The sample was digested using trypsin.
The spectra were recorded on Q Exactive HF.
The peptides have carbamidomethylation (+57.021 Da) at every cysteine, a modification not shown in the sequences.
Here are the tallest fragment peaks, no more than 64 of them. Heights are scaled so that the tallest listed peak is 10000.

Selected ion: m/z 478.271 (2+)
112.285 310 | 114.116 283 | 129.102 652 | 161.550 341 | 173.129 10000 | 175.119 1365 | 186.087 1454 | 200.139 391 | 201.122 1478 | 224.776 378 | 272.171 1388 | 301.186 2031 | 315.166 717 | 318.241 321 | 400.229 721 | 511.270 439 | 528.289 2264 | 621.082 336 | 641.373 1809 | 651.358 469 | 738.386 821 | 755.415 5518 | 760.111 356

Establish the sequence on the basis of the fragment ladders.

The neutral mass of the precursor (m/z 478.271, 2+) is 954.527 Da.

y series from the C-terminal end, starting value H2O + H+ (19.018):
y1 175.119: +156.101 = R
y2 272.171: +97.052 = P
y3 400.229: +128.058 = Q
y4 528.289: +128.060 = Q
y5 641.373: +113.084 = L/I
y6 755.415: +114.042 = N
From: last y ion; to: whole peptide (MH+); difference: 200.12 = a gap consistent with L/I + S, or T + V

Series: b; read from: N-terminus; start: a proton (1.007):
b2 201.122: +200.115 = a gap consistent with L/I + S, or T + V
b3 315.166: +114.044 = N

Together the steps give [200.115]NLQQPR, with each open stretch written as its mass. Any L could be I.

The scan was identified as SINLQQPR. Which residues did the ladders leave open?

- SI: calculated 200.116, observed 200.115
Whole peptide: calculated 954.525 Da, measured 954.527.

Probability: 0.99
Matched peaks: 175.12 -> y1 | 272.17 -> y2 | 400.23 -> y3 | 528.29 -> y4 | 641.37 -> y5 | 755.42 -> y6 | 201.12 -> b2 | 315.17 -> b3 | 738.39 -> y6-NH3 | 173.13 -> a2